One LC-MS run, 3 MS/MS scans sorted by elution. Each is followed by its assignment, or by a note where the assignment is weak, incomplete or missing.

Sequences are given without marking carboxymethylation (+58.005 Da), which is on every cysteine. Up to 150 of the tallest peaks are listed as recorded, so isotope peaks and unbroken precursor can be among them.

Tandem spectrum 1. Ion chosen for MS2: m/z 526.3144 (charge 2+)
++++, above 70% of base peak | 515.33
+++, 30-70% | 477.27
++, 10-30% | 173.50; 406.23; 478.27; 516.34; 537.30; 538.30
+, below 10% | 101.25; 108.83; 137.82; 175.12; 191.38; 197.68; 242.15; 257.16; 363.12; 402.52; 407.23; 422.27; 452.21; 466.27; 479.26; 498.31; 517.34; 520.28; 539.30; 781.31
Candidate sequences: no confident match

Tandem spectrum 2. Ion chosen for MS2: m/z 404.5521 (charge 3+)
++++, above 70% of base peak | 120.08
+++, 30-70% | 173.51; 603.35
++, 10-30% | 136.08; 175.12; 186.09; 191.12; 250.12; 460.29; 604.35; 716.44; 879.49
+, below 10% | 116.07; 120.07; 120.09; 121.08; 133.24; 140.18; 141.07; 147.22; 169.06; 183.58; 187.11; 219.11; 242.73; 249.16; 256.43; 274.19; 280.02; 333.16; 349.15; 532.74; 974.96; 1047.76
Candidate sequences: no peptide assigned

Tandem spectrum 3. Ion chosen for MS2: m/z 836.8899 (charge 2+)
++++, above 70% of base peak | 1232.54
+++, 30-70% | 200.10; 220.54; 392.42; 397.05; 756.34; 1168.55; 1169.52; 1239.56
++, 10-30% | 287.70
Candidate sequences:
* GAAQLSEM(+15.99)ISEYETK (about even, 60%)
Interpreted peaks:
ion	m/z
y6	756.34
y10	1232.54
b3	200.10

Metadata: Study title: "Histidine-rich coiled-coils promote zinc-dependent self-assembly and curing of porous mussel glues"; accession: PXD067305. Sample origin: Mytilus edulis. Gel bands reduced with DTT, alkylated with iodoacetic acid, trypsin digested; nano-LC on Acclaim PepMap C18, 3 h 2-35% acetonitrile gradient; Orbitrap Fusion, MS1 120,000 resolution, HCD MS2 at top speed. Peptides were generated by digestion with trypsin. The instrument in this experiment was Orbitrap Fusion.